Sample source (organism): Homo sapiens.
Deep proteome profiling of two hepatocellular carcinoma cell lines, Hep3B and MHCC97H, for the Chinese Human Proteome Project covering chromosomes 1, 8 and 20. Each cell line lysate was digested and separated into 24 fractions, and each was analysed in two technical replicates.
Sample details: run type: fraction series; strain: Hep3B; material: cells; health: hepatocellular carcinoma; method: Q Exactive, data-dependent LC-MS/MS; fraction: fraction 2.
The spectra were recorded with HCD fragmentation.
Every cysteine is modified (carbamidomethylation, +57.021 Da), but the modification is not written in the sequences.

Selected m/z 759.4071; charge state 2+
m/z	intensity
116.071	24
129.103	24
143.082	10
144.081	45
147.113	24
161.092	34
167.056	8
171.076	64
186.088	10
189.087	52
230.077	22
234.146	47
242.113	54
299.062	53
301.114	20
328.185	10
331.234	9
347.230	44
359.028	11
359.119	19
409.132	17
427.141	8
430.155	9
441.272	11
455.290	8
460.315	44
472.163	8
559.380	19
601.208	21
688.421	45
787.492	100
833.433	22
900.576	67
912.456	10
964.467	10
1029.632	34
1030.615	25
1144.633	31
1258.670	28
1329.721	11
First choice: STANDEIVEVLLSK
ID confidence: 99%
Alternative assignments: none in contention
Modifications: none; Bond coverage: 12 of 13; Organism: Homo sapiens
Identified fragments: 129.10 (y1-H2O); 147.11 (y1); 161.09 (a2); 171.08 (b2-H2O); 186.09 (int AN); 189.09 (b2); 230.08 (int ND); 234.15 (y2); 242.11 (b3-H2O); 301.11 (int AND); 328.19 (int VEV); 347.23 (y3); 359.12 (int NDE); 430.16 (int ANDE); 441.27 (int IVEV); 455.29 (int EVLL); 460.32 (y4); 472.16 (b5-NH3); 559.38 (y5); 601.21 (b6-NH3); 688.42 (y6); 787.49 (y7); 900.58 (y8); 1029.63 (y9); 1144.63 (y10); 1258.67 (y11); 1329.72 (y12)